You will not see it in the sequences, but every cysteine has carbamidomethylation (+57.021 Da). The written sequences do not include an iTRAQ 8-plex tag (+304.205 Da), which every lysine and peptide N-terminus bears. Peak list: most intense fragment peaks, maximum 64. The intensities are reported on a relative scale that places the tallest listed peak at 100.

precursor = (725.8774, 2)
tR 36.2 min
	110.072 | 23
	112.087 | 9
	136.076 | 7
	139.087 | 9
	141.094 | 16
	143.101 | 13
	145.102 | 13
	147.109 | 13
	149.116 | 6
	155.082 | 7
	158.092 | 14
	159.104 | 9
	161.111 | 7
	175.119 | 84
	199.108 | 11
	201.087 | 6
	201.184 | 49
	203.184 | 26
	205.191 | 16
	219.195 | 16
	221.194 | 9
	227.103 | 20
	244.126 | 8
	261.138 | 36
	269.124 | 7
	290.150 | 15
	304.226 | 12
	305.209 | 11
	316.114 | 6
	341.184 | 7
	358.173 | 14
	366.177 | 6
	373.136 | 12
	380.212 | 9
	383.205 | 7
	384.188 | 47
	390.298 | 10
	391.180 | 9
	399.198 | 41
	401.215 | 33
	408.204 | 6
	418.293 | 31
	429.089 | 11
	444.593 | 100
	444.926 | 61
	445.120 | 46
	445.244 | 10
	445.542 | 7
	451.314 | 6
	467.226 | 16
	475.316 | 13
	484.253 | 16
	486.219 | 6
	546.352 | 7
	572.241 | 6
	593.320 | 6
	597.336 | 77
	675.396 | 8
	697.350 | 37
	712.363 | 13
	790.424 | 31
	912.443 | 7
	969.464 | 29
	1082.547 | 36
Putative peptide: LGAEDIM(+15.99)PER
Confidence: 0.99
PTMs: oxidation on M7; Chemical formula: C54[13C]7H103N16[15N]O21S; Precursor error: -2.6 ppm; Stretches of unproven order: I6-M7, P8-E9
Fragment annotation:
- 175.119: y1
- 597.336: y5-CH4SO
- 384.188: y3-NH3
- 401.215: y3
- 418.293: b1
- 790.424: b5
- 969.464: y9-CH4SO
- 484.253: y4-CH4SO
- 358.173: internal IM(+15.99)P
- 158.092: y1-NH3
- 475.316: b2
- 712.363: y6-CH4SO
- 373.136: internal GAED
- 305.209: tag ion
- 390.298: a1
- 112.087: imm. R-NH3
- 675.396: b4
- 383.205: y3-H2O
- 546.352: b3
- 912.443: y8-CH4SO
- 316.114: internal AED

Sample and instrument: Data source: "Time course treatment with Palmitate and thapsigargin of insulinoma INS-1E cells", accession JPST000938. organism=Rattus rattus. The sample: material: INS-1E insulinoma cells; strain: INS-1E. Proteins were cut into peptides with trypsin. Peptides were fragmented with HCD and the spectra were recorded on LTQ Orbitrap Velos.